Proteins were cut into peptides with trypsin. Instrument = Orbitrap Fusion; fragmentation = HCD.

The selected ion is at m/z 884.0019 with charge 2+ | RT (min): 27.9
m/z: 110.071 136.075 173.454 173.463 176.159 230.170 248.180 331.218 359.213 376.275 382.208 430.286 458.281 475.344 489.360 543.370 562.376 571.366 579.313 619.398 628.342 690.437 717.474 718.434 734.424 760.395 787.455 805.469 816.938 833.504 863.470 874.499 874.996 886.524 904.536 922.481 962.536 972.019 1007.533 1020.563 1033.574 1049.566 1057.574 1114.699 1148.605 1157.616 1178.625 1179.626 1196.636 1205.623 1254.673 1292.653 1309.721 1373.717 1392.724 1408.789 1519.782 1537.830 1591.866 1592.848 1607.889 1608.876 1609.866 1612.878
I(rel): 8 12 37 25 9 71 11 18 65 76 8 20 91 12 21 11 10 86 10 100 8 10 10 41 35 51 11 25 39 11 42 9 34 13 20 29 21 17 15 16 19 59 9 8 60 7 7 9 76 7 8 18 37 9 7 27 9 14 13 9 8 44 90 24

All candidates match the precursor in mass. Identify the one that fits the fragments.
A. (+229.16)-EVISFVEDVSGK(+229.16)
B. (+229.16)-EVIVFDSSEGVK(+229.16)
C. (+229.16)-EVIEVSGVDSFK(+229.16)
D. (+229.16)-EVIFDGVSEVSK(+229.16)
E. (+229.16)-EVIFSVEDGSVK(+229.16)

E, (+229.16)-EVIFSVEDGSVK(+229.16). b and y ions matched to peaks: 15 for A, 9 for B, 9 for C, 11 for D and 21 for E.

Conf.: very strong, 99%
Peak annotations: 376.275 is y1 +K(+229.16), 475.344 is y2 +V, 562.376 is y3 +S, 619.398 is y4 +G, 734.424 is y5 +D, 863.470 is y6 +E, 962.536 is y7 +V, 1049.566 is y8 +S, 1196.636 is y9 +F, 1309.721 is y10 +I, 1408.789 is y11 +V, 359.213 is b1 +(+229.16)-E, 458.281 is b2 +V, 571.366 is b3 +I, 718.434 is b4 +F, 805.469 is b5 +S, 904.536 is b6 +V, 1033.574 is b7 +E, 1148.605 is b8 +D, 1205.623 is b9 +G, 1292.653 is b10 +S, 1178.625 is y9-H2O, 787.455 is b5-H2O, 886.524 is b6-H2O, 1373.717 is b11-H2O, 331.218 is a1, 430.286 is a2, 543.370 is a3, 690.437 is a4, 874.996 is prec-H2O^2, 230.170 is tag ion, 1179.626 is y9-H2O M+1